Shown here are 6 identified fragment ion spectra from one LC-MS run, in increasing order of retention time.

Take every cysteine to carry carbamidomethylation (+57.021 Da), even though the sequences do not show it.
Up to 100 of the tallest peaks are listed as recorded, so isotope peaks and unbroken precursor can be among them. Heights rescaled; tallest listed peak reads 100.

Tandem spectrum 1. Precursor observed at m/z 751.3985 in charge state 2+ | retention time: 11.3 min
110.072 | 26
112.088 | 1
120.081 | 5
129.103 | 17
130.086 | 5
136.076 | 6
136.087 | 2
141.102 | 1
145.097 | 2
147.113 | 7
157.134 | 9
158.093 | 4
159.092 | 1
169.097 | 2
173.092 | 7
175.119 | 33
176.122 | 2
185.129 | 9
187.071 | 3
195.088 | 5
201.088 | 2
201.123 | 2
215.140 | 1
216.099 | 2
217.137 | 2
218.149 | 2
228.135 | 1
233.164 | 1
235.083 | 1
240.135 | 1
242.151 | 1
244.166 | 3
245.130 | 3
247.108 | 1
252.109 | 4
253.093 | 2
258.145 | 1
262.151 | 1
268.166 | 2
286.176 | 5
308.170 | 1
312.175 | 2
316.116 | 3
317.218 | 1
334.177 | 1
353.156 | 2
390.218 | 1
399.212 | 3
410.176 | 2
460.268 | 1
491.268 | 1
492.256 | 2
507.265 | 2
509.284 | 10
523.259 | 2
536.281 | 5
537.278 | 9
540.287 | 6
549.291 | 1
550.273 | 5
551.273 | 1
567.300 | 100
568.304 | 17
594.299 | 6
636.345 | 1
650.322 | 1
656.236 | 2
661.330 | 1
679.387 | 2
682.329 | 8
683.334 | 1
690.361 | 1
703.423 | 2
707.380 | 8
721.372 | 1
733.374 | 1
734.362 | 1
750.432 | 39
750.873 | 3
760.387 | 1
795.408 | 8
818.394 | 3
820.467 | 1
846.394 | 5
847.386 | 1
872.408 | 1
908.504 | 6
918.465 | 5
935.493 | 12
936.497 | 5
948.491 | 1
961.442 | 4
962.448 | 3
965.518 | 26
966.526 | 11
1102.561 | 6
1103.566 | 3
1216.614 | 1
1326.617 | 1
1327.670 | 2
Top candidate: ALTNHGLIDPASHR
Confidence: very high
Molecular formula: C64H104N22O20
Matched intensity: 68%
Neutral mass: 1500.782 Da
Fragment annotation:
* 175.119 = y1 +R
* 312.175 = y2 +H
* 399.212 = y3 +S
* 567.300 = y5 +PA
* 682.329 = y6 +D
* 795.408 = y7 +I
* 908.504 = y8 +L
* 965.518 = y9 +G
* 1102.561 = y10 +H
* 1216.614 = y11 +N
* 185.129 = b2 +AL
* 286.176 = b3 +T
* 537.278 = b5 +NH
* 594.299 = b6 +G
* 707.380 = b7 +L
* 820.467 = b8 +I
* 935.493 = b9 +D
* 1327.670 = b13
* 158.093 = y1-NH3
* 549.291 = y5-H2O
* 550.273 = y5-NH3
* 948.491 = y9-NH3
* 650.322 = y12-H2O^2
* 268.166 = b3-H2O
* 690.361 = b7-NH3
* 918.465 = b9-NH3
* 157.134 = a2
* 509.284 = a5
* 679.387 = a7
* 141.102 = int. PA-CO
* 169.097 = int. PA
* 195.088 = int. HG
* 215.140 = int. LT
* 216.099 = int. TN
* 252.109 = int. NH
* 308.170 = int. HGL
* 353.156 = int. TNH
* 410.176 = int. TNHG
* 110.072 = imm(H)
* 112.088 = imm(R-NH3)
* 176.122 = y1 M+1
* 551.273 = y5-NH3 M+1
* 568.304 = y5 M+1
* 683.334 = y6 M+1
* 936.497 = b9 M+1
* 966.526 = y9 M+1
* 1103.566 = y10 M+1

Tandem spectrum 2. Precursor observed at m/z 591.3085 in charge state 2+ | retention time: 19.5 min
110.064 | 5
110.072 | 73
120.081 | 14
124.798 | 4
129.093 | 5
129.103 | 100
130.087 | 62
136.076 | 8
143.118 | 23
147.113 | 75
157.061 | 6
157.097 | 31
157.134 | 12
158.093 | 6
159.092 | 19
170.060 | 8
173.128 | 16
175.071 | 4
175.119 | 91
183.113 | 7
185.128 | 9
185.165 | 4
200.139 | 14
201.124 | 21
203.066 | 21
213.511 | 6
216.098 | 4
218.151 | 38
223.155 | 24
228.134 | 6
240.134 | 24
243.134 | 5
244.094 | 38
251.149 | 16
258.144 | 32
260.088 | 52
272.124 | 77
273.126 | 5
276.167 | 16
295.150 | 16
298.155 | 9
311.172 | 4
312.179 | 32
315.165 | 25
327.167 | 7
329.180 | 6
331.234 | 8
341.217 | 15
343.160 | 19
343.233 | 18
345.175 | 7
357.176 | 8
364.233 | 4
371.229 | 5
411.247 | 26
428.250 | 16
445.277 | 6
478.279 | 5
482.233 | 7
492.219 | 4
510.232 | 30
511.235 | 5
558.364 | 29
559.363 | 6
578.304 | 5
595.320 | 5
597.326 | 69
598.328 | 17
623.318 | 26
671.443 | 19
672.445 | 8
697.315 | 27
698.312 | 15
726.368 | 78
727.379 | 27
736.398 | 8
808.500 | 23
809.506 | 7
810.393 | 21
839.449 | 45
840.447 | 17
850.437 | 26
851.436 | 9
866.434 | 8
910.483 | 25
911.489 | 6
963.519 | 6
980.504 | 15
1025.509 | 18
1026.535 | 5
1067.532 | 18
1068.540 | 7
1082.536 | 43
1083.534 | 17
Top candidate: VGDALEWVHR
Confidence: very high
Molecular formula: C53H80N16O15
Matched intensity: 48%
Neutral mass: 1180.602 Da
Fragment annotation:
* 175.119 = y1 +R
* 312.179 = y2 +H
* 411.247 = y3 +V
* 597.326 = y4 +W
* 726.368 = y5 +E
* 839.449 = y6 +L
* 910.483 = y7 +A
* 1025.509 = y8 +D
* 1082.536 = y9 +G
* 157.097 = b2 +VG
* 272.124 = b3 +D
* 343.160 = b4 +A
* 158.093 = y1-NH3
* 295.150 = y2-NH3
* 129.103 = a2
* 315.165 = a4
* 157.134 = int. AL-CO
* 185.128 = int. AL
* 243.134 = int. LE
* 244.094 = int. GDA
* 357.176 = int. GDAL
* 110.072 = imm(H)
* 159.092 = imm(W)
* 273.126 = b3 M+1
* 598.328 = y4 M+1
* 840.447 = y6 M+1
* 911.489 = y7 M+1
* 1083.534 = y9 M+1
Probable second peptide in the scan: ISGLIYEETR (2+, m/z 590.81): b2 201.124, b3 258.144, y2 276.167, b4 371.229, y5 697.315, y6 810.393, y8 980.504, y9 1067.532

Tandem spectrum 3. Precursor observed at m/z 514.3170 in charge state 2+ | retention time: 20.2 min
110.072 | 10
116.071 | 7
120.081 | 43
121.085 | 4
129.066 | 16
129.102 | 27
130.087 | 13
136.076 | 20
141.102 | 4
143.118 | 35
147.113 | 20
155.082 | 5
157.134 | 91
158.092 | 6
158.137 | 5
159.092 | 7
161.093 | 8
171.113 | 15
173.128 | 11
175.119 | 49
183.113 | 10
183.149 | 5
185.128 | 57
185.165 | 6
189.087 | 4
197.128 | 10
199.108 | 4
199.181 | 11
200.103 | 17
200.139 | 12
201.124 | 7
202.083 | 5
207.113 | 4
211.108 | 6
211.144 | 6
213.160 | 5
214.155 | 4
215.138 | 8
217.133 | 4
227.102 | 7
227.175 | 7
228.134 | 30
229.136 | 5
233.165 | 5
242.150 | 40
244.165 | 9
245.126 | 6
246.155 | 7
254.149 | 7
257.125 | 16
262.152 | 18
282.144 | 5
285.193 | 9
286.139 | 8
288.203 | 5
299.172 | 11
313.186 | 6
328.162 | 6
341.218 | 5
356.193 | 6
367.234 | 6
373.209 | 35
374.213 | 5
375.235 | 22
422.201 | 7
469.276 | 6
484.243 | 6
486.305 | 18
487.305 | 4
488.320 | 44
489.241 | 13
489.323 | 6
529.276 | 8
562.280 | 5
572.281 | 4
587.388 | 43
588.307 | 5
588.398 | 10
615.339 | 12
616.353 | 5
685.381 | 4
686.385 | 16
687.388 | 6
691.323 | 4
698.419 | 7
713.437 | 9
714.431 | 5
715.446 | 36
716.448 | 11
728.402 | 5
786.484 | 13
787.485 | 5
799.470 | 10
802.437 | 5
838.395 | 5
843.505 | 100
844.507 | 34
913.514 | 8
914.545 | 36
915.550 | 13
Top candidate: LAGAQVLLSR
Confidence: very high
Molecular formula: C45H82N14O13
Matched intensity: 60%
Neutral mass: 1026.619 Da
Fragment annotation:
* 175.119 = y1 +R
* 262.152 = y2 +S
* 375.235 = y3 +L
* 488.320 = y4 +L
* 587.388 = y5 +V
* 715.446 = y6 +Q
* 786.484 = y7 +A
* 843.505 = y8 +G
* 914.545 = y9 +A
* 185.128 = b2 +LA
* 242.150 = b3 +G
* 313.186 = b4 +A
* 158.092 = y1-NH3
* 245.126 = y2-NH3
* 285.193 = y5-H2O^2
* 698.419 = y6-NH3
* 157.134 = a2
* 214.155 = a3
* 129.066 = int. AG
* 173.128 = int. LS-CO
* 183.113 = int. LS-H2O
* 185.165 = int. VL-CO
* 199.181 = int. LL-CO
* 200.103 = int. AQ
* 200.139 = int. QV-CO
* 201.124 = int. LS
* 213.160 = int. VL
* 227.175 = int. LL
* 228.134 = int. QV
* 257.125 = int. GAQ
* 299.172 = int. AQV
* 328.162 = int. AGAQ
* 341.218 = int. QVL
* 356.193 = int. GAQV
* 158.137 = a2 M+1
* 229.136 = int. QV M+1
* 489.323 = y4 M+1
* 716.448 = y6 M+1
* 787.485 = y7 M+1
* 844.507 = y8 M+1
* 915.550 = y9 M+1

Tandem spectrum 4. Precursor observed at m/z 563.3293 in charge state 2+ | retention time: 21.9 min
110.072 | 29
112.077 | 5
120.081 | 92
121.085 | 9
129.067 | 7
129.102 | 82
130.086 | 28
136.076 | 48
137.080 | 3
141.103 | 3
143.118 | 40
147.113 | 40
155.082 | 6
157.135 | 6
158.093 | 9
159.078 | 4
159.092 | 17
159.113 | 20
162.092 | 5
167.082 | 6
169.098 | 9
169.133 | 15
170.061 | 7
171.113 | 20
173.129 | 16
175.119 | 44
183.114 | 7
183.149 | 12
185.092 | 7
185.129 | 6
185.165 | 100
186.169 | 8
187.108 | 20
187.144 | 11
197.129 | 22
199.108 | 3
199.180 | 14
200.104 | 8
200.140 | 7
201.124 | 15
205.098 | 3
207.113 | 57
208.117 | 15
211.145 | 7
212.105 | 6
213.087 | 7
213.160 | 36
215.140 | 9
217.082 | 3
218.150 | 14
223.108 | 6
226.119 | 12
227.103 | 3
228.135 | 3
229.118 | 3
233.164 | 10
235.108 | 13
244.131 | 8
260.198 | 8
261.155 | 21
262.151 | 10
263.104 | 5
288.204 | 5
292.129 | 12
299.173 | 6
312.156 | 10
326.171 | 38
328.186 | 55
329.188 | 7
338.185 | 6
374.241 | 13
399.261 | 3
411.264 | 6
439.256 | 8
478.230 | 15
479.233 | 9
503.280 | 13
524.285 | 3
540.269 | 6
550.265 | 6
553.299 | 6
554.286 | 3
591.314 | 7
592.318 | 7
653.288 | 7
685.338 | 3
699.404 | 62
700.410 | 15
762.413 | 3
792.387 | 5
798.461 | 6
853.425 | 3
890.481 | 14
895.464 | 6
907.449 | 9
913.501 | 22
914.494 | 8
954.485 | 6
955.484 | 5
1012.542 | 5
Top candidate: IVDVPVEINK
Confidence: very high
Molecular formula: C51H88N12O16
Matched intensity: 38%
Neutral mass: 1124.644 Da
Fragment annotation:
* 147.113 = y1 +K
* 261.155 = y2 +N
* 374.241 = y3 +I
* 503.280 = y4 +E
* 699.404 = y6 +PV
* 913.501 = y8 +DV
* 213.160 = b2 +IV
* 328.186 = b3 +D
* 129.102 = y1-H2O
* 130.086 = y1-NH3
* 244.131 = y2-NH3
* 185.165 = a2
* 312.156 = int. DVP
* 326.171 = int. PVE
* 439.256 = int. PVEI
* 553.299 = int. PVEIN
* 186.169 = a2 M+1
* 329.188 = b3 M+1
* 700.410 = y6 M+1

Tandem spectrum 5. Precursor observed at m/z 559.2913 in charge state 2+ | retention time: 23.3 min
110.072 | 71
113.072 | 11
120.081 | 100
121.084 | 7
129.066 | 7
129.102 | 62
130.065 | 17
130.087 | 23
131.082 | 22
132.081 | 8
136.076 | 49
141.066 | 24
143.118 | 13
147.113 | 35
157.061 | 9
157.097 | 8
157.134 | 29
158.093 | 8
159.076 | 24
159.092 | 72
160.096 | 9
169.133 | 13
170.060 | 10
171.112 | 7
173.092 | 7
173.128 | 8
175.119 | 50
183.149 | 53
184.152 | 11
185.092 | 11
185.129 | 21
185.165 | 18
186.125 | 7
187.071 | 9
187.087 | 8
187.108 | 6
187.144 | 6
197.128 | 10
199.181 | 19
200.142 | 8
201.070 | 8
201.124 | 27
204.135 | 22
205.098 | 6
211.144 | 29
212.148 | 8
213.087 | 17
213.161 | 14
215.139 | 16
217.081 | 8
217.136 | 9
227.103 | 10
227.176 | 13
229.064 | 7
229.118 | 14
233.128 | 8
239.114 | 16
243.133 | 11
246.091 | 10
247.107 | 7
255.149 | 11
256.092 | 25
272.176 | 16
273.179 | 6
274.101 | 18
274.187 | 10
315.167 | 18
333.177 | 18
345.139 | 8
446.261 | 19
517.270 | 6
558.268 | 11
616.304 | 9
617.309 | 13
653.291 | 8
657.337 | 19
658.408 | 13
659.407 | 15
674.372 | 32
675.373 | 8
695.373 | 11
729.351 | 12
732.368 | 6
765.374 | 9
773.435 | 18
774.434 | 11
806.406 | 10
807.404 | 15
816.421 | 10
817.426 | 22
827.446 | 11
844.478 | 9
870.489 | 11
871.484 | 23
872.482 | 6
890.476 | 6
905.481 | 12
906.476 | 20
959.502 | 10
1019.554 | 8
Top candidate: GTDAVDILEGK
Confidence: very high
Molecular formula: C47H80N12O19
Matched intensity: 26%
Neutral mass: 1116.568 Da
Fragment annotation:
* 147.113 = y1 +K
* 204.135 = y2 +G
* 333.177 = y3 +E
* 446.261 = y4 +L
* 674.372 = y6 +DI
* 773.435 = y7 +V
* 844.478 = y8 +A
* 959.502 = y9 +D
* 159.076 = b2 +GT
* 274.101 = b3 +D
* 345.139 = b4 +A
* 129.102 = y1-H2O
* 130.087 = y1-NH3
* 186.125 = y2-H2O
* 187.108 = y2-NH3
* 315.167 = y3-H2O
* 827.446 = y8-NH3
* 141.066 = b2-H2O
* 256.092 = b3-H2O
* 131.082 = a2
* 675.373 = y6 M+1
* 774.434 = y7 M+1

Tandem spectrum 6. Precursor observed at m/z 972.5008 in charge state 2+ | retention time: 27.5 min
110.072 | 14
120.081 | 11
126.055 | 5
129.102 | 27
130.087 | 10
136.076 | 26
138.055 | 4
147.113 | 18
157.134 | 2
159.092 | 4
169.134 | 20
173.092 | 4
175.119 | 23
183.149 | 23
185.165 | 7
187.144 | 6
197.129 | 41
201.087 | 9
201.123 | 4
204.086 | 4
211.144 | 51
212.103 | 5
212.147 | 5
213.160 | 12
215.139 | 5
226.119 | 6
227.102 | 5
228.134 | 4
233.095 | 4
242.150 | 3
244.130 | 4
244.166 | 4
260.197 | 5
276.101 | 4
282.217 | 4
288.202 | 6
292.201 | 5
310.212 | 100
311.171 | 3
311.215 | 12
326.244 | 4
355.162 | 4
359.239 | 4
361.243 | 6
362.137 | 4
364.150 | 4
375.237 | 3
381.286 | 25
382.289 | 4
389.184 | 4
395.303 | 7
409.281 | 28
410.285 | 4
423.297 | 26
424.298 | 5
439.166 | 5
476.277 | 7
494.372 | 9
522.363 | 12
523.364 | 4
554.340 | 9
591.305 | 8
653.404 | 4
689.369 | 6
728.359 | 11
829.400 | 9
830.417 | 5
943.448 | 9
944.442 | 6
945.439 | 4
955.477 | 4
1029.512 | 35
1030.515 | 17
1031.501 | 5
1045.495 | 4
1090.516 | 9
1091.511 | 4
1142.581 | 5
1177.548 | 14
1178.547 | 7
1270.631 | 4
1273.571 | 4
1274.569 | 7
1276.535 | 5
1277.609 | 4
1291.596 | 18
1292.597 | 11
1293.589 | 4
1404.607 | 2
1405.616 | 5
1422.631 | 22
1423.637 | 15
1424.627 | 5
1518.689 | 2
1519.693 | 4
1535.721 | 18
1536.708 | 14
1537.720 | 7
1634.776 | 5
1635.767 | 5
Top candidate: VPLVLMNSFNTHDDTLK
Confidence: very high
Molecular formula: C86H138N22O27S
Matched intensity: 70%
Neutral mass: 1942.987 Da
Fragment annotation:
* 147.113 = y1 +K
* 260.197 = y2 +L
* 361.243 = y3 +T
* 476.277 = y4 +D
* 591.305 = y5 +D
* 728.359 = y6 +H
* 829.400 = y7 +T
* 943.448 = y8 +N
* 1090.516 = y9 +F
* 1177.548 = y10 +S
* 1291.596 = y11 +N
* 1422.631 = y12 +M
* 1535.721 = y13 +L
* 1634.776 = y14 +V
* 197.129 = b2 +VP
* 310.212 = b3 +L
* 409.281 = b4 +V
* 522.363 = b5 +L
* 653.404 = b6 +M
* 129.102 = y1-H2O
* 130.087 = y1-NH3
* 1273.571 = y11-H2O
* 1274.569 = y11-NH3
* 1404.607 = y12-H2O
* 1405.616 = y12-NH3
* 1518.689 = y13-NH3
* 292.201 = b3-H2O
* 169.134 = a2
* 282.217 = a3
* 381.286 = a4
* 494.372 = a5
* 183.149 = int. PL-CO
* 185.165 = int. LV-CO
* 187.144 = int. TL-CO
* 211.144 = int. PL
* 213.160 = int. LV
* 215.139 = int. TL
* 326.244 = int. LVL
* 423.297 = int. PLVL
* 554.340 = int. PLVLM
* 110.072 = imm(H)
* 120.081 = imm(F)
* 212.147 = int. PL M+1
* 311.215 = b3 M+1
* 382.289 = a4 M+1
* 410.285 = b4 M+1
* 424.298 = int. PLVL M+1
* 523.364 = b5 M+1
* 1091.511 = y9 M+1
* 1178.547 = y10 M+1
* 1292.597 = y11 M+1
* 1423.637 = y12 M+1
* 1519.693 = y13-NH3 M+1
* 1635.767 = y14 M+1

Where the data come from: Protein digestion was performed with trypsin. Run on Q Exactive.